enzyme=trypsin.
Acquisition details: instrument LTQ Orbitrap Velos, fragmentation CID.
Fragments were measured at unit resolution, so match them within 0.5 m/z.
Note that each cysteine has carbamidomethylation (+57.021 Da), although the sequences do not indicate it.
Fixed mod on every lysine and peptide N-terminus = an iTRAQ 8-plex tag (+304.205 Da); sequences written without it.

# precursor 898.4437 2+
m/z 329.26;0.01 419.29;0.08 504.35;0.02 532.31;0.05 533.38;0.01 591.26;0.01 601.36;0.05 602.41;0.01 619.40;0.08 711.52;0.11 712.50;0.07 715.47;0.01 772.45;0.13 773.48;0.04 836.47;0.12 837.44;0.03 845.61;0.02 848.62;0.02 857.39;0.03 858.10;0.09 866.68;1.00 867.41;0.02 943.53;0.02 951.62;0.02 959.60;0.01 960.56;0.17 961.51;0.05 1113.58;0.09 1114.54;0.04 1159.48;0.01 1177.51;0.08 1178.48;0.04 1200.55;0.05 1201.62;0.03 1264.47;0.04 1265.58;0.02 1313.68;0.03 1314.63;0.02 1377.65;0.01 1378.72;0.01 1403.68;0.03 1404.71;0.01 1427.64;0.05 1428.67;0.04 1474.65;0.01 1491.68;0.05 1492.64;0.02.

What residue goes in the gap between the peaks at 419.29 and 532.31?
They sit 113.02 apart, and that matches leucine or isoleucine (L/I) (residue mass 113.08).

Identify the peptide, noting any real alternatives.
NLSPEDGGSIEAM[Oxidation]R
Probability: 0.99

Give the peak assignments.
419.29 (b1), 504.35 (a2), 532.31 (b2), 533.38 (b2 isotope), 601.36 (b3-H2O), 619.40 (b3), 836.47 (y8), 837.44 (y8 isotope), 845.61 (b5), 943.53 (b6-NH3), 960.56 (b6), 961.51 (b6 isotope), 1159.48 (y11-H2O), 1177.51 (y11), 1178.48 (y11 isotope), 1264.47 (y12), 1265.58 (y12 isotope), 1403.68 (b11), 1404.71 (b11 isotope)

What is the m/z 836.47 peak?
Identity of m/z 836.47: y8 - the last 8 residues (GGSIEAMR), charge 1+.

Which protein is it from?
WD repeat domain 36 (Wdr36, F1MA04, Rattus norvegicus), residues 808 to 821.

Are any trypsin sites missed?
The peptide contains none.